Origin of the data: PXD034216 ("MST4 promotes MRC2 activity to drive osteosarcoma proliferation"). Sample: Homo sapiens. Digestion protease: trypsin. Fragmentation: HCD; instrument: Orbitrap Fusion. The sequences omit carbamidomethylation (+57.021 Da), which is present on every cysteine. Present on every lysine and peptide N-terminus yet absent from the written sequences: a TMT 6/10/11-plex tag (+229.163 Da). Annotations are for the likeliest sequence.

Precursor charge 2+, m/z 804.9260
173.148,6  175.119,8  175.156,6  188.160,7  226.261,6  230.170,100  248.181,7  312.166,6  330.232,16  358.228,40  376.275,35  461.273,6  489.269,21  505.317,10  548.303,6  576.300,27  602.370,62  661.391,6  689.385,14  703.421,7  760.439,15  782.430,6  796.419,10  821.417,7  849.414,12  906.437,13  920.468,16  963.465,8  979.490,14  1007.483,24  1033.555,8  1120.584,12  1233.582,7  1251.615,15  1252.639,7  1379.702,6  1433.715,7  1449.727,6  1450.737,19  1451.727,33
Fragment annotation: 376.275 y1 +K, 505.317 y2 +E, 602.370 y3 +P, 703.421 y4 +T, 760.439 y5 +G, 920.468 y6 +C, 1033.555 y7 +L, 1120.584 y8 +S, 1251.615 y9 +M, 358.228 b1 +Q, 489.269 b2 +M, 576.300 b3 +S, 689.385 b4 +L, 849.414 b5 +C, 906.437 b6 +G, 1007.483 b7 +T, 1233.582 b9 +PE, 330.232 a1, 461.273 a2, 548.303 a3, 661.391 a4, 821.417 a5, 979.490 a7, 796.419 p-NH3++, 230.170 intact tag
Candidate sequences:
#1 QMSLCGTPEK | almost certain
Modified residues: only the fixed ones; Elemental formula: C62[13C]8H119N15[15N]2O21S2; Theoretical neutral mass: 1607.8417 Da; Share of listed intensity explained: 79%; Cleavages seen: 9 of 9; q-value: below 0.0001; Source protein: Ubiquitin carboxyl-terminal hydrolase 24 (USP24, Q9UPU5); Residues: 1283-1292; Organism: Homo sapiens; Measured neutral mass: 1607.837 Da; Stretches of unproven order: none